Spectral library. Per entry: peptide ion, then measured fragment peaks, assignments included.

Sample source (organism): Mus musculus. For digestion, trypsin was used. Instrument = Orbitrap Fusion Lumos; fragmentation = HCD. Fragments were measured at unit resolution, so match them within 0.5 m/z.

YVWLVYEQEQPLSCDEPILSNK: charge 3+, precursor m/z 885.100
136.02 29 Imm-Y
258.16 38
263.16 42 b2
278.25 24
300.23 38
326.13 26
342.21 22
348.16 31 y3
421.29 36 a3
423.16 23
427.40 24
444.14 23
449.15 61 b3
461.38 27 y4
498.29 37
562.26 53 b4
656.38 24
661.39 29 b5
671.47 34 y6
672.51 22
715.71 23
783.68 29
800.26 32
803.43 31
815.48 34
915.45 22 y8
957.58 41
1010.59 27
1018.48 33 y9
1055.78 25
1063.70 25
1105.65 100 y10
1106.55 46 y10 13C
1124.96 32
1141.57 31
1218.66 43 y11
1233.74 31
1315.80 61 y12
1316.76 50 y12 13C
1354.97 22
How sure: high, 99%